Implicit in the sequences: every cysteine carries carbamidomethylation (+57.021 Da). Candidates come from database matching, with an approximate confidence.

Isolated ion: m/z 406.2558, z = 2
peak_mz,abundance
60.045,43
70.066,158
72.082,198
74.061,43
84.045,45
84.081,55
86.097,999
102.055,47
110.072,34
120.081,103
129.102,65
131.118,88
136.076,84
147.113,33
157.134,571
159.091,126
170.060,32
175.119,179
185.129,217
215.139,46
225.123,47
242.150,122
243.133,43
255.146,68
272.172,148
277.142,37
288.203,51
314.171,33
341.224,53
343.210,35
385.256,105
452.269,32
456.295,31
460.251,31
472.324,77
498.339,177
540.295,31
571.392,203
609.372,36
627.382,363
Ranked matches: {"LAQ[+0.9840]IPLR": "99%"}
Calculated mass: 810.4963 Da; Error: +0.9 ppm; Share of listed intensity explained: 60%; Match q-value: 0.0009; Order not shown by the fragments: L1-A2
Fragment matches:
- 70.07: imm P
- 86.10: imm L/I
- 157.13: a2
- 175.12: y1
- 185.13: b2
- 215.14: int. Q[+0.9840]I-CO
- 243.13: int. Q[+0.9840]I
- 288.20: y2
- 314.17: b3
- 385.26: y3
- 498.34: y4
- 627.38: y5

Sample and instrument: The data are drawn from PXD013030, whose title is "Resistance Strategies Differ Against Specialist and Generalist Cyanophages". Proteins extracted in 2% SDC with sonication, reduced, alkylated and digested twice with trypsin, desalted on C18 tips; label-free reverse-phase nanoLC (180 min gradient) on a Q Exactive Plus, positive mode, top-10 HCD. Sample conditions: organism: Synechococcus; treatment: cyanophage infection. Digest: trypsin. MS/MS fragmentation: HCD.